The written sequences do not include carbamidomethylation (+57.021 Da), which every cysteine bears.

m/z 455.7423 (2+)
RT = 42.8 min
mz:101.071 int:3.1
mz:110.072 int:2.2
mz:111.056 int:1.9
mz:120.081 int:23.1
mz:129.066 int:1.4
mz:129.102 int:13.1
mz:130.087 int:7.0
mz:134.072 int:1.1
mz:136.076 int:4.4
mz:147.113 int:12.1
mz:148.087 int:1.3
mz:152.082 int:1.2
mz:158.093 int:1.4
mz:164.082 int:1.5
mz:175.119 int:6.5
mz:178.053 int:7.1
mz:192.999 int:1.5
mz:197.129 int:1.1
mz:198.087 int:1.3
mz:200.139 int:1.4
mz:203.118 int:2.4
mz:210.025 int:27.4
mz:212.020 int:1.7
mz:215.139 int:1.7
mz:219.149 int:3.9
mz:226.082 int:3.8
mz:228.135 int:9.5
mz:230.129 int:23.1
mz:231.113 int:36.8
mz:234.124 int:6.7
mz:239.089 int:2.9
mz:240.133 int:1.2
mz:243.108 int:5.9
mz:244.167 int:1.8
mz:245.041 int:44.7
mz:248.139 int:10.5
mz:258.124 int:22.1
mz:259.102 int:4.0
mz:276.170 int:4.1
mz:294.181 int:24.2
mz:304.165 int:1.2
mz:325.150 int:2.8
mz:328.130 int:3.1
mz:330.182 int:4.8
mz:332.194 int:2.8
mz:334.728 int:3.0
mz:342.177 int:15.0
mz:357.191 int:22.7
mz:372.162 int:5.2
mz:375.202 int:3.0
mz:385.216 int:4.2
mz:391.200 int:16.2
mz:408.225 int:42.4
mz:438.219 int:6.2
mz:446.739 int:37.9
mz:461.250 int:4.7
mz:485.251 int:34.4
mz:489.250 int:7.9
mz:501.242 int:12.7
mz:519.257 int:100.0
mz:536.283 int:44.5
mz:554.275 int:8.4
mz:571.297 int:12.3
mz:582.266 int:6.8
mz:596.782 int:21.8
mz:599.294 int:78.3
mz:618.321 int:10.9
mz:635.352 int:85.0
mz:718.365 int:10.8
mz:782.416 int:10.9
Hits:
1. QFVQNFK, very strong
Modified residues: none
Elemental formula: C43H63N11O11
Calculated mass: 909.4709 Da
Share of listed intensity explained: 67%
Bonds covered: 6 of 6
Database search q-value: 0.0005
Protein's organism: Chlamydomonas reinhardtii
Neutral mass: 909.470 Da
Interpreted peaks: y4-NH3 = 519.257, y5 = 635.352, b5-H2O = 599.294, y4 = 536.283, y3 = 408.225, precursor-H2O^2+ = 446.739, b4-H2O = 485.251, y2 = 294.181, imm(F) = 120.081, b3-H2O = 357.191, b2-H2O = 258.124, y3-NH3 = 391.200, int(VQN) = 342.177, y1-H2O = 129.102, y1 = 147.113, y5-NH3 = 618.321, y6 = 782.416, a2 = 248.139, int(VQ) = 228.135, y1-NH3 = 130.087, int(QN) = 243.108, y2-H2O = 276.170, a1 = 101.071, b3 = 375.202, int(VQ-CO) = 200.139

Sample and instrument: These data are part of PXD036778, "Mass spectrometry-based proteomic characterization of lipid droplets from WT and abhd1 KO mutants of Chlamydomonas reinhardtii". The sample under study is from Chlamydomonas reinhardtii. Lipid droplets were isolated from nitrogen-starved Chlamydomonas reinhardtii wild type and two abhd1 insertional knockout mutants. Label-free proteomics compares the LD protein composition between the mutants and wild type, with three replicates each. Recorded for this sample: material: isolated lipid droplets; treatment: nitrogen starvation; genotype: wild type. Digestion was done with trypsin. Mass spectrometer used: Q Exactive HF.